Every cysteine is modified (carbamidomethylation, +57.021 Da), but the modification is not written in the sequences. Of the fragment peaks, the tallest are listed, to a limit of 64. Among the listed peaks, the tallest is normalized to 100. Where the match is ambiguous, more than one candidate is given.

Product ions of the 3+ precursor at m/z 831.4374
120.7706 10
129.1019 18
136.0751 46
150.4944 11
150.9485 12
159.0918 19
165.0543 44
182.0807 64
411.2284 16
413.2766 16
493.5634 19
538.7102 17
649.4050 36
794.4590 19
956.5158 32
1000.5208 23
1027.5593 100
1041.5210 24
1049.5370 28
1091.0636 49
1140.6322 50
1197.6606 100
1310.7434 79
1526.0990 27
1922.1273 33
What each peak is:
y1: 182.0807
b6: 649.4050
b9: 956.5158
b10: 1027.5593
b11: 1140.6322
b12: 1197.6606
b13: 1310.7434
b21-17^2: 1091.0636
VSLL internal: 413.2766
Y immonium: 136.0751
First choice: VVSLLHGSYALGLLDAEDKDTIY 90%
Modified residues: none
Formula: C113H178N26O37
Precursor mass error: +2.3 ppm
Intensity explained: 64%
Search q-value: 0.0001
Source protein: Glutamine--fructose-6-phosphate aminotransferase [isomerizing] (glmS, P64227)
Species: Staphylococcus aureus
Observed mass: 2491.290 Da
Order not fixed by the main ion series: V1-H6, G7-Y9, L14-I22

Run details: The origin of the sample is Staphylococcus aureus. The study asks how Staphylococcus aureus maintains population fitness in stationary phase after growth with excess glucose, proposing that acetate-induced protein damage triggers ClpXP-dependent cell death by degrading antioxidant capacity. Proteomes of a clpP mutant and wild type were compared in stationary phase, with three biological replicates per group. Digest: trypsin. Measured on Orbitrap Fusion Lumos.